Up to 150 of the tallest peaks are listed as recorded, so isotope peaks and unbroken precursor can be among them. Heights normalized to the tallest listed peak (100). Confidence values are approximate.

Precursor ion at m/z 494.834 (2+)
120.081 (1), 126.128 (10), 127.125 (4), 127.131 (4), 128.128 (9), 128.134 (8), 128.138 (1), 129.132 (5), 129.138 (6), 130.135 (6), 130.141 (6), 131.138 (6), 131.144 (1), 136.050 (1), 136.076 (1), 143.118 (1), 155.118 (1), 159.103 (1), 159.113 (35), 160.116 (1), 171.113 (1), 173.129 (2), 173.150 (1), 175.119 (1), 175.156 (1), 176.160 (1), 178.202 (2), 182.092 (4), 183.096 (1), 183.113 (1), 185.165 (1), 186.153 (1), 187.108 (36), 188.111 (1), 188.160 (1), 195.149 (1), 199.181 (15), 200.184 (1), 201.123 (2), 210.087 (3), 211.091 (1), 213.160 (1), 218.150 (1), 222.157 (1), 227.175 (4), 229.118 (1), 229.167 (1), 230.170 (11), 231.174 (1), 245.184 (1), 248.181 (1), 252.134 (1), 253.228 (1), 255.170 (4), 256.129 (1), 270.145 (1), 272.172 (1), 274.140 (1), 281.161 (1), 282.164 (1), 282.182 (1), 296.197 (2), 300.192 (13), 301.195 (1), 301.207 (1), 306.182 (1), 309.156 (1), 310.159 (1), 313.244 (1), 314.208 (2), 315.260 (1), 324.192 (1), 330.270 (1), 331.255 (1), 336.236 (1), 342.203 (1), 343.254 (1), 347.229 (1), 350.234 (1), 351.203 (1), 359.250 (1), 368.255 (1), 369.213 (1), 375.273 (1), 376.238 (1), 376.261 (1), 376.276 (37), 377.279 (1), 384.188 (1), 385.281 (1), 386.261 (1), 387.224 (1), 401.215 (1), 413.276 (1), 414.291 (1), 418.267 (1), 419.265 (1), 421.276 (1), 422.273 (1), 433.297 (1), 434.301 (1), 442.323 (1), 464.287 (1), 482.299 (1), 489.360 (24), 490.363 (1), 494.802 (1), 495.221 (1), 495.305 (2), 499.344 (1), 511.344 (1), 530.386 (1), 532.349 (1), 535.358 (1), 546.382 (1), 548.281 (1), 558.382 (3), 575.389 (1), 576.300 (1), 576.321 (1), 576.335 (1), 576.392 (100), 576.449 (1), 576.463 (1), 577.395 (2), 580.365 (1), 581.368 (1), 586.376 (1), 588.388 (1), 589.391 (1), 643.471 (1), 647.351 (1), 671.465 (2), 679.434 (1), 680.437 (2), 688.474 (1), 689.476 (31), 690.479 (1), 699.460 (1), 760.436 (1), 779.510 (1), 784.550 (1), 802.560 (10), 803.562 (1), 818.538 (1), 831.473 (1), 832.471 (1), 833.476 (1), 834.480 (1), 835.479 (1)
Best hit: SVIISIK[TMT6plex] (prob. 0.95)
Mods: a TMT 6/10/11-plex tag on K7
Calculated monoisotopic mass: 987.6531 Da
Share of listed intensity explained: 87%
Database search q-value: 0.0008
Residues the ladder does not order: S1-V2
Marked peaks:
| m/z | ion |
|---|---|
| 576.392 | y3 |
| 376.276 | y1 |
| 187.108 | b2 |
| 159.113 | a2 |
| 689.476 | y4 |
| 489.360 | y2 |
| 199.181 | II-28 internal |
| 300.192 | b3 |
| 230.170 | intact tag |
| 126.128 | tag reporter |
| 802.560 | y5 |
| 128.128 | tag reporter |
| 128.134 | tag reporter |
| 130.135 | tag reporter |
| 130.141 | tag reporter |
| 129.138 | tag reporter |
| 131.138 | tag reporter |
| 129.132 | tag reporter |
| 127.125 | tag reporter |
| 227.175 | II internal |
| 127.131 | tag reporter |
| 558.382 | y3-18 |
| 201.123 | IS internal |
| 173.129 | IS-28 internal |
| 577.395 | y3 M+1 |
| 296.197 | IIS-18 internal |
| 671.465 | y4-18 |
| 314.208 | IIS internal |
| 282.182 | b3-18 |
| 377.279 | y1 M+1 |
| 690.479 | y4 M+1 |
| 359.250 | y1-17 |
| 185.165 | VI-28 internal |
| 213.160 | VI internal |
| 784.550 | y5-18 |
| 490.363 | y2 M+1 |
| 385.281 | a4 |
| 188.111 | b2 M+1 |
| 183.113 | IS-18 internal |
| 413.276 | b4 |
| 160.116 | a2 M+1 |
| 128.138 | tag reporter |
| 803.562 | y5 M+1 |
| 131.144 | tag reporter |
| 200.184 | II-28 internal M+1 |
| 231.174 | intact tag M+1 |
| 336.236 | y4-18^2+ |
| 301.195 | b3 M+1 |
| 482.299 | b5-18 |

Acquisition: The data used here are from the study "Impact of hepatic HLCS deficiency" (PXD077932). Source species: Mus musculus. Sample details: run type: fraction series; material: liver; genotype: Hlcs floxed; time: 24 h fasted; tmt mix: eGFP-injected control and iCre-injected Hlcs liver knockout; fraction: 7. Protease used: trypsin. Mass spectrometer: Orbitrap Fusion Lumos. Fragmentation method: HCD.